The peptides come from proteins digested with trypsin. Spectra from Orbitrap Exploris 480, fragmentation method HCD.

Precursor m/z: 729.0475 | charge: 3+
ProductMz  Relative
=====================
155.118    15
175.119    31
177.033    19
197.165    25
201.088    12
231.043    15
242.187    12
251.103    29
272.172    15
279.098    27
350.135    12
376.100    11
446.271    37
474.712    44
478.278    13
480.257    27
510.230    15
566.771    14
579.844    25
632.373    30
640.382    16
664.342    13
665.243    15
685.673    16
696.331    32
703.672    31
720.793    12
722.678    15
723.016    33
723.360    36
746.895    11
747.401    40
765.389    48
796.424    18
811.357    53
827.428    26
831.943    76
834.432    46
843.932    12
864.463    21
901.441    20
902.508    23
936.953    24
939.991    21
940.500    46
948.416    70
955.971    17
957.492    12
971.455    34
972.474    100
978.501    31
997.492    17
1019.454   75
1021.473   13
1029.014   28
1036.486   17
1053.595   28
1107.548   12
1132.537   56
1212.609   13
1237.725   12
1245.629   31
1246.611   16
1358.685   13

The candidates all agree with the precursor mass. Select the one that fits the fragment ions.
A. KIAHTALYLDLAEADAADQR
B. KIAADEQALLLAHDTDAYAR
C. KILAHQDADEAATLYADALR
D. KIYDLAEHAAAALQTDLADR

Candidate B.

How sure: confident, 99%
Ions assigned:
  175.12 y1
  242.19 b2
  350.14 DAY internal
  474.71 y8++
  480.26 y4
  510.23 y9++
  566.77 y10++
  696.33 y6
  723.36 parent-NH3+++
  811.36 y7
  827.43 b8
  843.93 y15++
  901.44 y16++
  936.95 y17++
  940.50 b9
  948.42 y8
  972.47 y18++
  997.49 b19-NH3++
  1019.45 y9
  1029.01 y19++
  1053.60 b10
  1132.54 y10
  1237.73 b12
  1245.63 y11